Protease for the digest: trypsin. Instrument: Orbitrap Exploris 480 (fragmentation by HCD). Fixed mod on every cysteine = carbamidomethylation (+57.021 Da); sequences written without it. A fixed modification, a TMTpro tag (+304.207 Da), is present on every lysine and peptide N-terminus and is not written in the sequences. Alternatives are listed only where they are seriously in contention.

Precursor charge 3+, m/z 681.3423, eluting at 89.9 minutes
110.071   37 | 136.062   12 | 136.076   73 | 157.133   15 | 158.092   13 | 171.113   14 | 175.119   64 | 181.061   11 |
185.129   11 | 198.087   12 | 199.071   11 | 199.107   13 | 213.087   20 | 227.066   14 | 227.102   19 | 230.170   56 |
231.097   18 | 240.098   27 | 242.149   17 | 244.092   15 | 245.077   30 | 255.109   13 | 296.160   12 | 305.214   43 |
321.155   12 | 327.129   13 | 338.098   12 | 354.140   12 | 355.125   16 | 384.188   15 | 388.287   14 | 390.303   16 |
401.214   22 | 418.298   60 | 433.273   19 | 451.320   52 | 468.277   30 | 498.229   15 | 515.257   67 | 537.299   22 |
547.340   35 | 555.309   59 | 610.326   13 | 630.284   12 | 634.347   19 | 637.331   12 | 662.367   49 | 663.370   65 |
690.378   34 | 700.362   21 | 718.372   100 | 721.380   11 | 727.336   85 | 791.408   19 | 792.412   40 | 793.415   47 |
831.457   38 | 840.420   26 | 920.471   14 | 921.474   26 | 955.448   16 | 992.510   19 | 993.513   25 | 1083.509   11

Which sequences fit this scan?
YSYLQQDLPDNPER - firm

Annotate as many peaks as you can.
136.076 -> immonium Y; 158.092 -> y1-NH3; 175.119 -> y1; 199.107 -> internal PE-CO; 213.087 -> internal PD; 227.102 -> internal PE; 242.149 -> internal LQ; 244.092 -> internal QD; 305.214 -> tag ion; 327.129 -> internal PDN; 384.188 -> y3-NH3; 401.214 -> y3; 468.277 -> b1; 498.229 -> y4-NH3; 515.257 -> y4; 537.299 -> b2-H2O; 555.309 -> b2; 630.284 -> y5; 690.378 -> a3; 700.362 -> b3-H2O; 718.372 -> b3; 727.336 -> y6; 831.457 -> b4; 840.420 -> y7; 955.448 -> y8; 1083.509 -> y9